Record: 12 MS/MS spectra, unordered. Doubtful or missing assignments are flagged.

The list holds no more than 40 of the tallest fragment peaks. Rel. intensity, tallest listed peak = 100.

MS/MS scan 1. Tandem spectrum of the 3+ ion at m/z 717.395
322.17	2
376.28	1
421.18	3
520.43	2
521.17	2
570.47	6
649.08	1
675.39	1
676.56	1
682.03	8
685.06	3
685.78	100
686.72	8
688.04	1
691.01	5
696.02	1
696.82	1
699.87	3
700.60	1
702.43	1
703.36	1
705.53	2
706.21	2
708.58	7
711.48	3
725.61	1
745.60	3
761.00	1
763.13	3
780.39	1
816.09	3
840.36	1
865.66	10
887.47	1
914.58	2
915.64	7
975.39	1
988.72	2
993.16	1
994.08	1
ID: [+229.1629]-FIPIQETVDTQEVVFR
Confidence: 0.90
Taxon: Mus musculus
Annotation:
421.18  y3
711.48  prec-H2O+++
816.09  b12++
865.66  b13++
988.72  b15++

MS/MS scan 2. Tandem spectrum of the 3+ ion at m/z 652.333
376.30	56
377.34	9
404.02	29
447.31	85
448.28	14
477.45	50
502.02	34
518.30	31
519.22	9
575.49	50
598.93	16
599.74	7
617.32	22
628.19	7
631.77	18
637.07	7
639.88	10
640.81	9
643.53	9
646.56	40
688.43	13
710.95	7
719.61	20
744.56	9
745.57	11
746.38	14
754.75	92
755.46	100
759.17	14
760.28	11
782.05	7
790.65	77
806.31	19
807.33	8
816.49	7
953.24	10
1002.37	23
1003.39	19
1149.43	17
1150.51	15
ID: [+229.1629]-NWSAAGN[+0.9840]AFC[+57.0215]QAAK[+229.1629]
Confidence: 0.95
Taxon: Mus musculus
Annotation:
376.30  y1
377.34  y1 M+1
404.02  y5++
447.31  y2
448.28  y2 M+1
477.45  y6++
502.02  b8++
518.30  y3
519.22  y3 M+1
575.49  b9++
598.93  y9++
617.32  b3
628.19  y4-H2O
688.43  b4
719.61  b11++
754.75  b12++
790.65  b13++
806.31  y5 or y13++
816.49  b6
953.24  y6
1002.37  b8
1003.39  b8 M+1
1149.43  b9
1150.51  b9 M+1

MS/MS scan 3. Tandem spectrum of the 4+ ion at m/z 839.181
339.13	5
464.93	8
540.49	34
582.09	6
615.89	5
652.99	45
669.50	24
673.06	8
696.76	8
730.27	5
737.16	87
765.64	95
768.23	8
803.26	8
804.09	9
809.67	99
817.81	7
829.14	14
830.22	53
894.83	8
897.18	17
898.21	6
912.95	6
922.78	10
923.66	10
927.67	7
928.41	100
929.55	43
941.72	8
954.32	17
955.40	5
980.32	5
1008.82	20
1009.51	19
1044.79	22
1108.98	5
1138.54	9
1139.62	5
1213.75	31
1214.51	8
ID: [+229.1629]-QEN[+0.9840]GAVVPLQAGDGEEGPAPQPHSPPSTK[+229.1629]
Confidence: 0.85
Also possible: [+229.1629]-Q[+0.9840]ENGAVVPLQAGDGEEGPAPQPHSPPSTK[+229.1629] (0.10)
Taxon: Mus musculus
Annotation, assuming the first:
540.49  y8++
615.89  y16+++
652.99  y10++
669.50  b11++
673.06  y18+++
696.76  y19+++
730.27  b5
737.16  y12++
765.64  y13++
809.67  y22+++
830.22  y14++
894.83  y15++
912.95  b16++
922.78  y16++
928.41  b7
929.55  b7 M+1
941.72  b17++
980.32  y17++
1008.82  y18++
1044.79  y19++
1108.98  y20++
1138.54  b9
1139.62  b9 M+1
1213.75  y22++

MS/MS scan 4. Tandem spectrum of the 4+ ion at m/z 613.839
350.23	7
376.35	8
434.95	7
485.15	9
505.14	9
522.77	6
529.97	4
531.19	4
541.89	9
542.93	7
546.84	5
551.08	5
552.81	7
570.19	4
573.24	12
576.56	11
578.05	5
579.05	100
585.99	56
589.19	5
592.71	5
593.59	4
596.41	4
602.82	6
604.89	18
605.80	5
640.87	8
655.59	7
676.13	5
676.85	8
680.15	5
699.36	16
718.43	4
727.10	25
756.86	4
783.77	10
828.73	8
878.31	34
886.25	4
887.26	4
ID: [+229.1629]-VLFPSLITAC[+57.0215]HNNHQNK[+229.1629] at M+1
Confidence: 0.60
Also possible: anything else (0.40)
Annotation:
376.35  y1
485.15  y10+++
541.89  b8-H2O++
551.08  b8++
585.99  b9++
640.87  y8++
727.10  y10++
783.77  y11++ or b12-NH3++

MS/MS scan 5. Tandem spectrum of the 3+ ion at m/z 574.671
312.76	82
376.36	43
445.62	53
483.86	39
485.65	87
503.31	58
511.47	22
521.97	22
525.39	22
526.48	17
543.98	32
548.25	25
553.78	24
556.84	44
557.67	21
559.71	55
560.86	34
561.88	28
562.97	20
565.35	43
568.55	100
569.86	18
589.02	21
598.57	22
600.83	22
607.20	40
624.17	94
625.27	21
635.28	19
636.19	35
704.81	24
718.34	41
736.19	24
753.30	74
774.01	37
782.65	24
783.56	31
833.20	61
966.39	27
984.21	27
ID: [+229.1629]-YEITFTLPPVRR at M+1
Confidence: 0.99
Taxon: Mus musculus
Annotation:
312.76  y5++
521.97  b2
543.98  y9++
568.55  prec-H2O+++
600.83  y10++
607.20  a3
624.17  y5
625.27  y5 M+1
635.28  b3
736.19  b4
774.01  b11++
966.39  b6-H2O
984.21  b6

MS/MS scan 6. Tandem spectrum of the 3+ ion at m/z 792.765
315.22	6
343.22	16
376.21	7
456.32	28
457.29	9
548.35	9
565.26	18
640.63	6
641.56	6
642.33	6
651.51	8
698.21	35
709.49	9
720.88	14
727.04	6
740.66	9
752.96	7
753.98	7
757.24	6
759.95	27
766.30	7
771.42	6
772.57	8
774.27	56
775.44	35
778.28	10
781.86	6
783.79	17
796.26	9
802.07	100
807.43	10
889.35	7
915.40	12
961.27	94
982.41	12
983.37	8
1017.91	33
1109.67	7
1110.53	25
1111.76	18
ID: [+229.1629]-IIPGADADVVVWDPEATK[+229.1629], carrying a sodium ion in place of a proton (+21.982 Da) at an undetermined site
Confidence: 0.40
Also possible: anything else (0.60)
Annotation:
315.22  a1
343.22  b1
376.21  y1
456.32  b2
457.29  b2 M+1
548.35  y3
640.63  b11++
698.21  y10++
774.27  y5
775.44  y5 M+1
778.28  b6-H2O
781.86  y12-H2O++
796.26  b6
802.07  b13++
915.40  b15++
961.27  y16++
982.41  b8
983.37  b8 M+1
1017.91  y17++

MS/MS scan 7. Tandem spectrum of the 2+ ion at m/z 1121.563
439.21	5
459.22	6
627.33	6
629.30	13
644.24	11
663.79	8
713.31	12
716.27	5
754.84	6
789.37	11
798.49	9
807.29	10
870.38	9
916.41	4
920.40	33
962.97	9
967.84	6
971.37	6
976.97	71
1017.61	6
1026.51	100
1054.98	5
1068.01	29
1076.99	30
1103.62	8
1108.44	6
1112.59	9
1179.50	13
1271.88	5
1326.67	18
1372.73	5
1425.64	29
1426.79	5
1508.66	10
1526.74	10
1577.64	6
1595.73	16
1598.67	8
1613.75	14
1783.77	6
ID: [+229.1629]-NDANPETHAFVTSPEIVTA
Confidence: 0.99
Taxon: Mus musculus
Annotation:
459.22  b2
627.33  b4-NH3
629.30  y6
644.24  b4
663.79  b10++
713.31  a5
716.27  y7
754.84  b12-H2O++
798.49  b13-H2O++
807.29  b13++
870.38  b6
916.41  y9
920.40  b15++
971.37  b7
976.97  b16++
1026.51  b17++
1068.01  b18-H2O++
1076.99  b18++
1108.44  b8
1112.59  prec-H2O++
1179.50  b9
1326.67  b10
1372.73  y13
1425.64  b11
1426.79  b11 M+1
1508.66  b12-H2O
1526.74  b12
1595.73  b13-H2O
1598.67  y15
1613.75  b13
1783.77  y17

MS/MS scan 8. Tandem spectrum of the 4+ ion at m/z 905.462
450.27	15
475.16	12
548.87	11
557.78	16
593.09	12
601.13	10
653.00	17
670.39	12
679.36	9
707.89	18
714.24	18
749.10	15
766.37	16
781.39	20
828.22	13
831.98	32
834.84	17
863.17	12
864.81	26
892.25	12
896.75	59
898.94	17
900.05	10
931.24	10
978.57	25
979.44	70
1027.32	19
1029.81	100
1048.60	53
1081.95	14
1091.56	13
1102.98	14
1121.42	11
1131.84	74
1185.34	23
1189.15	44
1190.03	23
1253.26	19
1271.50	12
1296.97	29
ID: [+229.1629]-EGANINAQSQN[+0.9840]GFTPLYMAAQENHIDVVK[+229.1629]
Confidence: 0.90
Taxon: Mus musculus
Annotation:
475.16  y2
601.13  b4
714.24  b5
831.98  b14++
979.44  y15++
1029.81  y16++
1102.98  y17++
1131.84  y18++
1189.15  y19++
1253.26  y20++
1296.97  y21++

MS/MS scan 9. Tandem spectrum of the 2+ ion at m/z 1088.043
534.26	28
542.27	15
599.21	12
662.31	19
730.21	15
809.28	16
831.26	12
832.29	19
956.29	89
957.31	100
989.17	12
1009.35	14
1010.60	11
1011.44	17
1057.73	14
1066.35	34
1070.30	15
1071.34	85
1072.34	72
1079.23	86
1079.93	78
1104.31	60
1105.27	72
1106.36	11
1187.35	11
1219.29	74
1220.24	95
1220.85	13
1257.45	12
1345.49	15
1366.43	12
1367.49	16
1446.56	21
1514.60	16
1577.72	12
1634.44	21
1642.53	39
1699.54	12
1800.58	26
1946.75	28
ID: [+229.1629]-PSQGMTSADDFFQGTK[+229.1629]
Confidence: 0.99
Taxon: Mus musculus
Annotation:
534.26  y3
542.27  b3
599.21  b4
662.31  y4
730.21  b5
809.28  y5
831.26  b6
956.29  y6
989.17  b8
1071.34  y7
1072.34  y7 M+1
1079.23  prec-H2O++
1079.93  prec-NH3++
1104.31  b9
1219.29  b10
1257.45  y9
1366.43  b11

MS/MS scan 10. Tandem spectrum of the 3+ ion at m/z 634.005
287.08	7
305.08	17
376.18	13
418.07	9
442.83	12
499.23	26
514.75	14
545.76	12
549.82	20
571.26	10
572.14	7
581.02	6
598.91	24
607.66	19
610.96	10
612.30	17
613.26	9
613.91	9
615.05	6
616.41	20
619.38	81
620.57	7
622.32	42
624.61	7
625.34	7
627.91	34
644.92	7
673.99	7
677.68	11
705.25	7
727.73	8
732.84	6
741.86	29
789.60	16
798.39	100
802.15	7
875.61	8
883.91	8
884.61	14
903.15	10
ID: [+229.1629]-VAIDQQLTQQQLN[+0.9840]GN
Confidence: 0.45
Also possible: [+229.1629]-VAIDQQLTQQQLNGN[+0.9840] (0.40)
Taxon: Mus musculus
Annotation, assuming the first:
287.08  y3-H2O
305.08  y3
418.07  y4
499.23  b7++
549.82  b8++
613.91  b9++
627.91  prec-H2O+++
673.99  y6
677.68  b10++
732.84  b11-H2O++
741.86  b11++
798.39  b12++
802.15  y7
903.15  y8

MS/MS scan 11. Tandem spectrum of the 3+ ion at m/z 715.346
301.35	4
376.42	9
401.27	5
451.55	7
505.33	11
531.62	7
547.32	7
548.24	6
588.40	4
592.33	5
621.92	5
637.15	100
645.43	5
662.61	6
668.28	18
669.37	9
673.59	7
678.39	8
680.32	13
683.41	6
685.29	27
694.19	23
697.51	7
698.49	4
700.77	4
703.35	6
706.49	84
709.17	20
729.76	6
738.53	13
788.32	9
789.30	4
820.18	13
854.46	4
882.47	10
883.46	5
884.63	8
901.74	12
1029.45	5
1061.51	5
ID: [+229.1629]-DSC[+57.0215]PVLC[+57.0215]GGNGEYEK[+229.1629] at M+1
Confidence: 0.99
Taxon: Mus musculus
Annotation:
376.42  y1
505.33  y2
588.40  b9++
592.33  b3
621.92  y9++
645.43  b10++
668.28  y3
669.37  y3 M+1
678.39  y10++
709.17  prec-H2O+++
738.53  b12++
788.32  b5
789.30  b5 M+1
820.18  b13++
854.46  y5
884.63  b14++
1061.51  b7

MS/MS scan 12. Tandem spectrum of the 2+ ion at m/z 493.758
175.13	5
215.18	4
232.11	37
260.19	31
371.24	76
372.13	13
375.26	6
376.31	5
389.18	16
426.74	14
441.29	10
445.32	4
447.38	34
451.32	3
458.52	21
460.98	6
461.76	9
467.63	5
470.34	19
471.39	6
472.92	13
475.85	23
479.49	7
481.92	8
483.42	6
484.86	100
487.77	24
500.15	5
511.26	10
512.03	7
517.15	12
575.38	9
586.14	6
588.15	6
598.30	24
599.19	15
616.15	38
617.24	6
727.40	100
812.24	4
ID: C[+57.0215]VEQVPVR
Confidence: 0.99
Taxon: Mus musculus
Annotation:
175.13  y1
232.11  a2
260.19  b2
371.24  y3
372.13  y3 M+1
389.18  b3
470.34  y4
471.39  y4 M+1
484.86  prec-H2O++
500.15  b4-NH3
517.15  b4
598.30  y5 or b5-H2O
616.15  b5
617.24  b5 M+1
727.40  y6
812.24  b7

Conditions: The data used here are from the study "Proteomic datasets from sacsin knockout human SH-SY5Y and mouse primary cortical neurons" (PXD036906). The sample was prepared from Mus musculus. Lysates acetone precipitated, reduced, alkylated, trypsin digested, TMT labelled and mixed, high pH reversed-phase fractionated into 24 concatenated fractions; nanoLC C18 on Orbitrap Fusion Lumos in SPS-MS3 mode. The proteins had been digested by trypsin. Ions fragmented via CID. Fragments were measured at unit resolution, so match them within 0.5 m/z.